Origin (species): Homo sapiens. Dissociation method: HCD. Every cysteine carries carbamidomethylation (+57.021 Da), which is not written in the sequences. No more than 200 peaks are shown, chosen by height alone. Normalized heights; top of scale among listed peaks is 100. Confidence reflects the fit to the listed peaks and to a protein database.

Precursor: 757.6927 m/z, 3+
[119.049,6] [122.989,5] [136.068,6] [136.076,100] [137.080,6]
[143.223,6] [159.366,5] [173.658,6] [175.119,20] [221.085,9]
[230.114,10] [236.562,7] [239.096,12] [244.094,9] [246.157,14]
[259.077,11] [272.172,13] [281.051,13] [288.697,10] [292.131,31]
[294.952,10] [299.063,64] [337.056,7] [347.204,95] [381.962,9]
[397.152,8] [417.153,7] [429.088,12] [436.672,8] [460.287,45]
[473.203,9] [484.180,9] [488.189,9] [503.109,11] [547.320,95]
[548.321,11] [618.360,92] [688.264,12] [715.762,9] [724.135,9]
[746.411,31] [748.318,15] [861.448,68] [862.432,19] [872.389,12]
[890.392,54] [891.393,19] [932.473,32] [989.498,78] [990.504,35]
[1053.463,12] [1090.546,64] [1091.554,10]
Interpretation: LSEM[Oxidation]AAEAAYQTGADQASITAR
Assignment confidence: 0.99
Modified residues: oxidation on M4; Theoretical neutral mass: 2270.0485 Da; Precursor mass error: +3.4 ppm; Matched intensity: 76%; Bonds covered: 15 of 21
Peak assignments: 136.076: immonium Y, 137.080: immonium Y isotope, 175.119: y1+, 230.114: internal QT, 244.094: internal DQ, 246.157: y2+, 292.131: internal YQ, 347.204: y3+, 460.287: y4+, 547.320: y5+, 548.321: y5+ isotope, 618.360: y6+, 746.411: y7+, 748.318: b7+, 861.448: y8+, 862.432: y17++, 872.389: b9-H2O+, 890.392: b9+, 891.393: b9+ isotope, 932.473: y9+, 989.498: y10+, 990.504: y10+ isotope, 1053.463: b10+, 1090.546: y11+, 1091.554: y11+ isotope